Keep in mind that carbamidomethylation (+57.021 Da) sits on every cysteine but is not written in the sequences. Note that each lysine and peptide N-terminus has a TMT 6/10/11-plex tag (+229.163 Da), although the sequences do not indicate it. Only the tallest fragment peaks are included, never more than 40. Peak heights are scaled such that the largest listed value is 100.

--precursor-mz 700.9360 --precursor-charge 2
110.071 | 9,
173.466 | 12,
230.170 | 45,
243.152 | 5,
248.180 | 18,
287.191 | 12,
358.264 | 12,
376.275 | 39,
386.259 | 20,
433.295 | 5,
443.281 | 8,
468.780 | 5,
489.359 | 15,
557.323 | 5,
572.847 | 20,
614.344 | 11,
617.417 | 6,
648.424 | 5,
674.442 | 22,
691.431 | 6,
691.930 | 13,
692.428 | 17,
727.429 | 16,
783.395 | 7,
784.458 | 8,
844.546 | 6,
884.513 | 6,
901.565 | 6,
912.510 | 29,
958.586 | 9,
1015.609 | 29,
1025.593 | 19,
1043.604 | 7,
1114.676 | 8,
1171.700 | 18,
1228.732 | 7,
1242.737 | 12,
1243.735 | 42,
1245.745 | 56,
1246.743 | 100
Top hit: GVGGGGIGQIK - 99%
Explained intensity: 51%
Cleavages seen: 10 of 10
From protein: Serine/threonine-protein kinase-like protein (CTHT_0055480, G0SC09)
Taxon: Chaetomium thermophilum
Precursor neutral mass: 1399.857 Da
Order not fixed by the main ion series: none
Identified fragments:
110.071 | 9 unassigned,
173.466 | 12 unassigned,
230.170 | 45 intact tag,
243.152 | 5 unassigned,
248.180 | 18 unassigned,
287.191 | 12 b1,
358.264 | 12 a2,
376.275 | 39 y1,
386.259 | 20 b2,
433.295 | 5 unassigned,
443.281 | 8 b3,
468.780 | 5 unassigned,
489.359 | 15 y2,
557.323 | 5 b5,
572.847 | 20 unassigned,
614.344 | 11 b6,
617.417 | 6 y3,
648.424 | 5 unassigned,
674.442 | 22 y4,
691.431 | 6 unassigned,
691.930 | 13 parent-H2O^2+,
692.428 | 17 parent-H2O^2+ 13C,
727.429 | 16 b7,
783.395 | 7 unassigned,
784.458 | 8 unassigned,
844.546 | 6 y6,
884.513 | 6 a9,
901.565 | 6 y7,
912.510 | 29 b9,
958.586 | 9 y8,
1015.609 | 29 y9,
1025.593 | 19 b10,
1043.604 | 7 unassigned,
1114.676 | 8 y10,
1171.700 | 18 unassigned,
1228.732 | 7 unassigned,
1242.737 | 12 unassigned,
1243.735 | 42 unassigned,
1245.745 | 56 unassigned,
1246.743 | 100 unassigned

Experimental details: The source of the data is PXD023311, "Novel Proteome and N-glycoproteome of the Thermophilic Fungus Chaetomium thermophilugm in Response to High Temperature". Sample from Thermochaetoides thermophila. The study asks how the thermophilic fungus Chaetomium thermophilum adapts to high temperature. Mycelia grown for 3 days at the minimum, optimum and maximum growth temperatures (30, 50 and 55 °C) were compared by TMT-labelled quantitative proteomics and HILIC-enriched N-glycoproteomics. Sample conditions: strain: CGMCC 3.17990; material: mycelium; medium: CCM medium; time: 3 days growth; temperature: 30, 50 and 55 °C mixed in one TMT set; fraction: 18. Cleavage enzyme: trypsin. The instrument in this experiment was Q Exactive Plus; ions were fragmented by HCD.